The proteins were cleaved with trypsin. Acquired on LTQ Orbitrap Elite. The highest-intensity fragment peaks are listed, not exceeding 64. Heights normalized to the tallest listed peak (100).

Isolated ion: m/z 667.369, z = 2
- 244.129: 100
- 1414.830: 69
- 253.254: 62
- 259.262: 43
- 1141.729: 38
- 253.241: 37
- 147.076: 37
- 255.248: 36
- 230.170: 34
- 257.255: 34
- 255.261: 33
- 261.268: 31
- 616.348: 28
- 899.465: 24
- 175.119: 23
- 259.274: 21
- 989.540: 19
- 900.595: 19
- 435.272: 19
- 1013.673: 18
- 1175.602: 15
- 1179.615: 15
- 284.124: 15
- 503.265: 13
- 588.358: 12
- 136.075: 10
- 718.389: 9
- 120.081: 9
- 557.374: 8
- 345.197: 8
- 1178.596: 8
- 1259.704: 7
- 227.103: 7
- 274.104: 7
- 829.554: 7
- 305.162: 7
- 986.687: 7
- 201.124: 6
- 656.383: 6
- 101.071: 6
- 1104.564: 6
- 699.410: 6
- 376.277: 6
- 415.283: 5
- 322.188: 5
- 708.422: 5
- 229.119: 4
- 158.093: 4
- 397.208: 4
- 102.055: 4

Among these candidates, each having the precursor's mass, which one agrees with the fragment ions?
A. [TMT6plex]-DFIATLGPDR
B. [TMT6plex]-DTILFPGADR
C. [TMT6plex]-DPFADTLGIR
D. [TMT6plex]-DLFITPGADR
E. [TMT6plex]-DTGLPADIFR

The answer is [TMT6plex]-DTGLPADIFR, option E. Matched b and y ions per candidate: 3 for A, 3 for B, 3 for C, 3 for D and 9 for E.

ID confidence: 0.99
What each peak is: 120.081 [Imm-F], 158.093 [y1-17], 175.119 [y1], 230.170 [whole tag], 305.162 [y2-17], 322.188 [y2], 345.197 [b1], 435.272 [y3], 503.265 [b3], 588.358 [a4], 616.348 [b4], 718.389 [y6], 899.465 [b7], 989.540 [y9]
Likely co-fragmented peptide: [TMT6plex]-K[TMT6plex]LEALQTGDLEVPQ [z=3] - 147.076 [y1], 244.129 [y2], 829.554 [b3], 900.595 [b4], 1013.673 [b5], 1141.729 [b6], 1414.830 [b9]